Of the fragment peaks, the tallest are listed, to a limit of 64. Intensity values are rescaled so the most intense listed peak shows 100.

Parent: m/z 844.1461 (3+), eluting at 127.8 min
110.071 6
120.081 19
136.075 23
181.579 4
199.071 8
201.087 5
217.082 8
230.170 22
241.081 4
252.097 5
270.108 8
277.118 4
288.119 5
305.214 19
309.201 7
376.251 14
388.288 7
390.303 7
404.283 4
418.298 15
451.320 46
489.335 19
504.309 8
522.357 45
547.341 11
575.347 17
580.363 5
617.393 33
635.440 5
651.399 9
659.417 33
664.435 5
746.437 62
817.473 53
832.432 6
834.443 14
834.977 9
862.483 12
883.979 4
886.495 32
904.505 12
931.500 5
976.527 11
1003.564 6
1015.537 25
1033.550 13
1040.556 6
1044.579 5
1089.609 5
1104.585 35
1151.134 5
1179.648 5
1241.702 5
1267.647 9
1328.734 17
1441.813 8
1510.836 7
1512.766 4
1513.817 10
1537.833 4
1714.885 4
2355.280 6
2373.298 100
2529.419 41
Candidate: [TMTpro]-LELSDNIISGGLEVLAEK[TMTpro], carrying a sodium ion in place of a proton (+21.982 Da) at an undetermined site, probable
From protein: Acidic leucine-rich nuclear phosphoprotein 32 family member E (Anp32e, P97822) | Species: Mus musculus | Measured neutral mass: 2529.416 Da
Peak annotations:
305.214 → whole tag
390.303 → a1+
418.298 → b1+
451.320 → y1+
547.341 → b2+
580.363 → y2+
651.399 → y3+
834.977 → y13++
862.483 → b5+
883.979 → y14-NH3++
976.527 → b6+
1089.609 → b7+
1241.702 → y9+
1328.734 → y10+
1441.813 → y11+

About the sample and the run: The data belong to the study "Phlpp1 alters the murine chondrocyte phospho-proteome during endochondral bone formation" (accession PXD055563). organism=Mus musculus. Conditions of this sample: material: chondrocytes; extract: total protein (unenriched); fraction: 06. Proteolytic enzyme: trypsin. Acquired on Orbitrap Fusion Lumos.